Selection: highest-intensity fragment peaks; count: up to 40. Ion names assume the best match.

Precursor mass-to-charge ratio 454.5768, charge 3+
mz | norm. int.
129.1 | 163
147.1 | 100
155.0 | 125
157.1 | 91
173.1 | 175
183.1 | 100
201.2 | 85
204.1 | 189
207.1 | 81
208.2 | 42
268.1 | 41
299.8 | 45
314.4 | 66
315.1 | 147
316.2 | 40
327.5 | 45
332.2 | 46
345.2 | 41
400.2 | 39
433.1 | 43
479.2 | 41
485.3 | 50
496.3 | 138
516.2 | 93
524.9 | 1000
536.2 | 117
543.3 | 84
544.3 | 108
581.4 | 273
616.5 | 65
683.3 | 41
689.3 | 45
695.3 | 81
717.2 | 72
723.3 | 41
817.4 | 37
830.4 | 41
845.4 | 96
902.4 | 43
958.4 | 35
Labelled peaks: 147.1 is y1, 204.1 is y2, 332.2 is y3, 479.2 is y4, 536.2 is y5, 496.3 is y9++, 524.9 is y10++, 581.4 is y11++, 201.2 is b2, 129.1 is y1-H2O, 315.1 is y3-NH3, 183.1 is b2-H2O, 695.3 is b7-H2O, 173.1 is a2
Top candidate: EALGGRELGFQGK
Posterior probability: 99%
Modifications: none; Calculated monoisotopic mass: 1360.7099 Da; Intensity explained: 63%; Backbone bonds with an ion: 8 of 12; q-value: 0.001; Protein match: Microtubule-associated protein 1A (Map1a, Q9QYR6); Taxon: Mus musculus

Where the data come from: Sample organism: Mus musculus. Recorded for this sample: strain: Swiss; material: brain synaptic membrane fraction; time: postnatal day 15; extract: co-immunoprecipitation, on-bead tryptic digest. The protease used was trypsin. MS instrument: Orbitrap Fusion | fragmentation: HCD. Low-resolution MS/MS; allow 0.5 m/z on fragment masses.